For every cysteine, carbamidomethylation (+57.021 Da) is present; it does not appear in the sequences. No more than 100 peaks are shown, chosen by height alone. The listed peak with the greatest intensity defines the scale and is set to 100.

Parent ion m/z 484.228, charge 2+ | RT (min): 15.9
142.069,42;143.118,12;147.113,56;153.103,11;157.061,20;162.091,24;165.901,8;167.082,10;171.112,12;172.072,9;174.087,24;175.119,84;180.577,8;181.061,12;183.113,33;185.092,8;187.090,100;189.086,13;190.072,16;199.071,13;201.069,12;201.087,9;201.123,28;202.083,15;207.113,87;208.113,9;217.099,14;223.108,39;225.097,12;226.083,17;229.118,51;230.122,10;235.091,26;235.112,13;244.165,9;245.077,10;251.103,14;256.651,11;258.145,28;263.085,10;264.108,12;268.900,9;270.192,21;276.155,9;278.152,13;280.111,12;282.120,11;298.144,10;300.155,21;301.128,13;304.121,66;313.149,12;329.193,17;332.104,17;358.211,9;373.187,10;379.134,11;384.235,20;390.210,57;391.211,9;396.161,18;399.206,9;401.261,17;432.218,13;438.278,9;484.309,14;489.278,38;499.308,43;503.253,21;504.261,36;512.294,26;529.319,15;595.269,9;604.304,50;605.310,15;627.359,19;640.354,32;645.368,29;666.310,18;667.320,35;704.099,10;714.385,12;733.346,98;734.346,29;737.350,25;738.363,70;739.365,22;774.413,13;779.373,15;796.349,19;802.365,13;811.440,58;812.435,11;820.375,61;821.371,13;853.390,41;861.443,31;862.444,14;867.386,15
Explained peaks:
175.119	y(1)
207.113	a(2)
217.099	b(2)-H2O
373.187	y(3)-NH3
390.210	y(3)
391.211	y(3) M+1
489.278	y(4)
604.304	y(5)
605.310	y(5) M+1
733.346	y(6)
734.346	y(6) M+1
802.365	y(7)-H2O
820.375	y(7)
821.371	y(7) M+1
Putative IDs:
1. FSEDVSQR | secure
Mods: none
Molecular formula: C40H62N12O16
Intensity explained: 25%
Cleavages seen: 6 of 7
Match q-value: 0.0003
Protein: MAP kinase-activating death domain protein (MADD, A0AAA9S059)
Precursor neutral mass: 966.441 Da
Residues the ladder does not order: S6-Q7
Probably co-isolated: RLNQQPSQGLGPR/3 at m/z 484.27, with b(2) 270.192, y(3) 329.193, b(3) 384.235, b(4) 512.294, y(6) 627.359, b(5) 640.354, y(7) 714.385, y(8) 811.440

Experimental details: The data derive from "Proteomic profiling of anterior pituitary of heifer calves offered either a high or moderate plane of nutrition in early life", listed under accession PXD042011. The sample is from Bos taurus. Sample conditions: material: anterior pituitary; time: 21 weeks of age. Peptides were generated by digestion with trypsin. Acquisition details: instrument Q Exactive HF, fragmentation HCD.